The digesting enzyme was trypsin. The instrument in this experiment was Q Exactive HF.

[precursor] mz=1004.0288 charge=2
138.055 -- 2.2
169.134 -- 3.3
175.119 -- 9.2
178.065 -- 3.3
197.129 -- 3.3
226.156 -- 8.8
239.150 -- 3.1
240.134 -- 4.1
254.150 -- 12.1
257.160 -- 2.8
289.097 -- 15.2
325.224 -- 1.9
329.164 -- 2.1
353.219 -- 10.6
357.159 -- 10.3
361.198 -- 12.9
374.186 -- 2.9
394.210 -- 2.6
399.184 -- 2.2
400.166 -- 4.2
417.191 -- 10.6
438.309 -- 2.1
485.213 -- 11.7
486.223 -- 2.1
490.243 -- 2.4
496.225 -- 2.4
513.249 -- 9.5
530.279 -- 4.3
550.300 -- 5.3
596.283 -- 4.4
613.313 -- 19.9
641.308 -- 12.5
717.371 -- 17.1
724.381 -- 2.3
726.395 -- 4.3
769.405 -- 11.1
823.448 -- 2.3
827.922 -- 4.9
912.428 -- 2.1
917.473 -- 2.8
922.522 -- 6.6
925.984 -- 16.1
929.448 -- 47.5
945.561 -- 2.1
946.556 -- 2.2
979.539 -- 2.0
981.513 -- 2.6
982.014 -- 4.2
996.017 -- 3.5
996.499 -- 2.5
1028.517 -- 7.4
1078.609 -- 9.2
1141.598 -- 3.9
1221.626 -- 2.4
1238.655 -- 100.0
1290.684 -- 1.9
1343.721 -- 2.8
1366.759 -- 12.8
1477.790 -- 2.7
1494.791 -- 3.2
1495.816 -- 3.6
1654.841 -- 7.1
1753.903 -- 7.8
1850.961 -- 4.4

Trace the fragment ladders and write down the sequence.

Converting the precursor at m/z 1004.0288 (2+) to neutral mass gives 2006.043 Da.

y series, read from the C-terminus, beginning at water plus a proton (19.018):
y1 175.119: +156.101 = R
y2 361.198: +186.079 = W
y3 490.243: +129.045 = E
y5 717.371: +227.128 = possibly A + R, or L/I + N, or Q + V
y7 929.448: +212.077 = possibly D + P
y8 1028.517: +99.069 = V
y9 1141.598: +113.081 = L/I
y10 1238.655: +97.057 = P
y11 1366.759: +128.104 = K
y13 1654.841: +288.082 = possibly C(+57.02) + Q
y14 1753.903: +99.062 = V
y15 1850.961: +97.058 = P
Remainder from the last y ion to MH+: 156.09 = V with the terminal +57.02

The b series is read from the N-terminus and starts from a proton (1.007):
b2 254.150: +253.143 = possibly P + R
b3 353.219: +99.069 = V
b4 513.249: +160.030 = C(+57.02)
b5 641.308: +128.059 = Q
b6 769.405: +128.097 = K
b8 979.539: +210.134 = possibly L/I + P
b9 1078.609: +99.070 = V
b11 1290.684: +212.075 = possibly D + P

What the steps support is [+57.0215]-VPVC[+57.0215]QKPLV[gap 212.075][gap 227.128]EWR; they leave the rest open. Each L may be isoleucine.

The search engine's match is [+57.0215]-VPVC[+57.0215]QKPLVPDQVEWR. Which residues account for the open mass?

212.075 = PD (calculated 212.080)
227.128 = QV (calculated 227.127)
The peptide's calculated mass is 2006.041 Da.

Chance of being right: 0.85
Ions assigned: 175.119 is y1+, 361.198 is y2+, 490.243 is y3+, 717.371 is y5+, 929.448 is y7+, 1028.517 is y8+, 1141.598 is y9+, 1238.655 is y10+, 1366.759 is y11+, 1654.841 is y13+, 827.922 is y13++, 1753.903 is y14+, 1850.961 is y15+, 925.984 is y15++, 254.150 is b2+, 353.219 is b3+, 513.249 is b4+, 641.308 is b5+, 769.405 is b6+, 979.539 is b8+, 1078.609 is b9+, 1290.684 is b11+, 912.428 is y7-NH3+, 1221.626 is y10-NH3+, 1477.790 is y12-NH3+, 917.473 is y15-NH3++, 226.156 is a2+, 325.224 is a3+, 613.313 is a5+, 169.134 is int PV-CO, 197.129 is int PV, 257.160 is int QK, 289.097 is int C[+57.0215]Q, 357.159 is int PVC[+57.0215], 417.191 is int C[+57.0215]QK, 438.309 is int KPLV